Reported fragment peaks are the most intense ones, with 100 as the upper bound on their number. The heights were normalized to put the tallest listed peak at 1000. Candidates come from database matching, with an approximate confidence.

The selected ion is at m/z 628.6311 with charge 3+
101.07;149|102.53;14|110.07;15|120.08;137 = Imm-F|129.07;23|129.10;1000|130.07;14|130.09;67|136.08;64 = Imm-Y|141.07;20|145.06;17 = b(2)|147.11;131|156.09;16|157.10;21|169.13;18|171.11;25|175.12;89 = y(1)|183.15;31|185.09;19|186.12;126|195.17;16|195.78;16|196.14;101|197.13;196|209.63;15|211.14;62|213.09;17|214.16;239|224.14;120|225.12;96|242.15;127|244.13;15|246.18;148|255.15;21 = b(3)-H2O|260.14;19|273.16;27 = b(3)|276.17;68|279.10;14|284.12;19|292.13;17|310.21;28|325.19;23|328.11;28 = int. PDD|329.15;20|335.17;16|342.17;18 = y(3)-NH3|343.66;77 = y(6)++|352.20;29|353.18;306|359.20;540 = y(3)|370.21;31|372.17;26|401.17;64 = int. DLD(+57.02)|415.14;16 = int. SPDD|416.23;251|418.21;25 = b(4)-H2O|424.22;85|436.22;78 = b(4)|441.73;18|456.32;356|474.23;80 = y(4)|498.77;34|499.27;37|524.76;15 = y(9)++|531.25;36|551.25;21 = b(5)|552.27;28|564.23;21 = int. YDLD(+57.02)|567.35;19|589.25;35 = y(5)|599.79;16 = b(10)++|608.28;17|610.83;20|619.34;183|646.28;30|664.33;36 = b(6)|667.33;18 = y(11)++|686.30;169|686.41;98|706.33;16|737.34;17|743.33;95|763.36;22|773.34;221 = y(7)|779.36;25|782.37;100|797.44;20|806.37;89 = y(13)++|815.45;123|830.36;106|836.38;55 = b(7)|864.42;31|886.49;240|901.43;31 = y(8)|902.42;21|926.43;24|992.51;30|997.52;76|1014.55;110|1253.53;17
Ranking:
* SGKYDLD(+57.02)FKSPDDPSR 0.80
* SGKYDLDFKSPD(+57.02)DPSR 0.05
These differ only in where the modification sits.
Protein's organism: Homo sapiens

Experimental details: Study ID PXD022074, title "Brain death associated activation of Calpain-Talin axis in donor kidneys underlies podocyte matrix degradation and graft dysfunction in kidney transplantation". Origin (species): Homo sapiens. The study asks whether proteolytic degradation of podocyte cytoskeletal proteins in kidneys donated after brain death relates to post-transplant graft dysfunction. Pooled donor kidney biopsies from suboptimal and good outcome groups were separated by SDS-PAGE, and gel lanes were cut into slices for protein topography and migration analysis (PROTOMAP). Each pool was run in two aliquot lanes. Sample conditions: run type: fraction series; material: kidney cortex biopsy, pooled; fraction: gel slice 14. The protease used was trypsin. Spectrometer: Q Exactive HF.